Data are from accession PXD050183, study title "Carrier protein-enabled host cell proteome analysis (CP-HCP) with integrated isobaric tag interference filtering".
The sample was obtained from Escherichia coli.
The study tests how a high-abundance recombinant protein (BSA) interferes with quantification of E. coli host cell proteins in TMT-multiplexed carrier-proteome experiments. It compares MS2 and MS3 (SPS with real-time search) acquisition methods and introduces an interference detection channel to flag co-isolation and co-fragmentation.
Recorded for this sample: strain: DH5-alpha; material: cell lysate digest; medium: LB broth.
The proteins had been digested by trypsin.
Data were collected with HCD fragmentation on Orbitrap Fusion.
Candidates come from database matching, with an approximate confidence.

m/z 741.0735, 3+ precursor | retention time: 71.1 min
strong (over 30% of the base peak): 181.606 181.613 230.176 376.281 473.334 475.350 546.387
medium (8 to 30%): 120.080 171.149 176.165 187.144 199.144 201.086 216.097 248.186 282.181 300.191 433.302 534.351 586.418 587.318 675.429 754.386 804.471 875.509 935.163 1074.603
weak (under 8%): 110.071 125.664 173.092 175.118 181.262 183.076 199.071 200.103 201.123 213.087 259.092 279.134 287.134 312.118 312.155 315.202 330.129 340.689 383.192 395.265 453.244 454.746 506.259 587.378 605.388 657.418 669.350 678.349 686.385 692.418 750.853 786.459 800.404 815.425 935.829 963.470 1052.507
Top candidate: VVTLSGFVESQAQAEEAVK[+229.1629]
Confidence: 99%
Modifications: a TMT 6/10/11-plex tag on K19
Monoisotopic mass: 2220.1841 Da
Precursor mass error: +6.6 ppm
Bond coverage: 9 of 18
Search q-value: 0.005
From protein: Osmotically-inducible protein Y (osmY, P0AFH8)
Residues: 86-104
Organism: Escherichia coli
Peak assignments:
mz,ion
376.28,y1
475.35,y2
546.39,y3
675.43,y4
875.51,y6
804.47,y5
199.14,b2
171.15,a2
300.19,b3
120.08,immonium F
282.18,b3-H2O
201.09,AE internal
216.10,SQ internal
1074.60,y8
686.39,b7-H2O
395.27,b4-H2O
201.12,VT internal
259.09,EE internal
200.10,QA internal
657.42,y4-H2O
287.13,SQA internal
173.09,AE-CO internal
786.46,y5-H2O
183.08,AE-H2O internal
330.13,AEE internal